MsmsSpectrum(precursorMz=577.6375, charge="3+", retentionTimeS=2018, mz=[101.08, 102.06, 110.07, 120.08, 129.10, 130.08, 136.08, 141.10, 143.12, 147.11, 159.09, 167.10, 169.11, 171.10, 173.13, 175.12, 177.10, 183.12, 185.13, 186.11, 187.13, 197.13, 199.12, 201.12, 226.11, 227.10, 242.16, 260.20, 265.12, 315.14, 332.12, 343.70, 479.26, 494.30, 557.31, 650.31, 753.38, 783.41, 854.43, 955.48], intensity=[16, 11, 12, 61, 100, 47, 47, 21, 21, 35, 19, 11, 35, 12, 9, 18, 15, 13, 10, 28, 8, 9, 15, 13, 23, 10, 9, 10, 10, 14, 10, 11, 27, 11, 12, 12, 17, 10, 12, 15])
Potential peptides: {"KDSFLK(cam)TTGSDFSLK": 0.25, "(cam)-KDSFLKTTGSDFSLK": 0.10, "other": 0.65}
Neutral mass: 1729.891 Da
Fragment annotation, taking the likeliest candidate:
147.11	y1 +K
260.20	y2 +L
494.30	y4 +FS
753.38	y7 +GSD
854.43	y8 +T
955.48	y9 +T
129.10	y1-H2O
227.10	b2-NH3
120.08	immonium F

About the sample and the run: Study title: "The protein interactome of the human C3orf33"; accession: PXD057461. The analysed material came from Homo sapiens. RIPA/IP buffer lysis, anti-Flag M2 magnetic bead pull-down, 3xFlag peptide elution, reduction, alkylation, trypsin digestion, C18 desalting; LC-MS/MS on Q Exactive. Sample conditions: strain: U2OS; material: cells; genotype: stable expression of 3xFlag-tagged C3orf33; treatment: anti-Flag affinity purification; medium: DMEM high glucose with 10% FBS; extract: anti-Flag bead eluate (3xFlag peptide competition). Peptides were produced with trypsin as the protease. The instrument was Q Exactive.